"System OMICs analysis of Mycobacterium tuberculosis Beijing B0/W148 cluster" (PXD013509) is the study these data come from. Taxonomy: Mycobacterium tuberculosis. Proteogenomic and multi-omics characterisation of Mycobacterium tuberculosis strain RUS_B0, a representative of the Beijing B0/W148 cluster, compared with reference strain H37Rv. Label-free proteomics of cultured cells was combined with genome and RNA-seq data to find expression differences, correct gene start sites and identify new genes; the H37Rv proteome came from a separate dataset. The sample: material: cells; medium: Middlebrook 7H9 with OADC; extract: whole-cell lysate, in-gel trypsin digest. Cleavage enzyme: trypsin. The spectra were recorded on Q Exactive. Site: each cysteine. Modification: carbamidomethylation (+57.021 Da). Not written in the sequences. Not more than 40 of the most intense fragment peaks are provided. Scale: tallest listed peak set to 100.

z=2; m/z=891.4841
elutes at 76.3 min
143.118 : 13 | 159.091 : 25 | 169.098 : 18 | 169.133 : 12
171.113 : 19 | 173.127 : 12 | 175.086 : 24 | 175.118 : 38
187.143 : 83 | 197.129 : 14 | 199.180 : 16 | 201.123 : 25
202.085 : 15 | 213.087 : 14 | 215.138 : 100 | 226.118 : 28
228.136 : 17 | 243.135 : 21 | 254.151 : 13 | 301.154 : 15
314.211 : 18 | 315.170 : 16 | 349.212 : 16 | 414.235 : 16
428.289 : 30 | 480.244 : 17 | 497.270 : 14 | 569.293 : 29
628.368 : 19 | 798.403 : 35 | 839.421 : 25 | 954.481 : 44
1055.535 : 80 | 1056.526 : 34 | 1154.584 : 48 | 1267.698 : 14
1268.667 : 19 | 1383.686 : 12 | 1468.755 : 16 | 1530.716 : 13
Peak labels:
mz,ion
349.212,y3
569.293,y5
798.403,y7
954.481,y9
1055.535,y10
1154.584,y11
1267.698,y12
1468.755,y14
215.138,b2
314.211,b3
628.368,b6
197.129,b2-H2O
497.270,b5-H2O
187.143,a2
173.127,internal VT-CO
201.123,internal VT
228.136,internal NL
414.235,internal LVSN
Proposed sequence: TLVSNLVTGVTQGYTTK 0.99
Modified residues: none
Monoisotopic mass: 1780.9571 Da
Explained intensity: 58%
Backbone bonds with an ion: 9 of 16
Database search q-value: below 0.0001
Protein's organism: Mycobacterium tuberculosis
Neutral mass: 1780.954 Da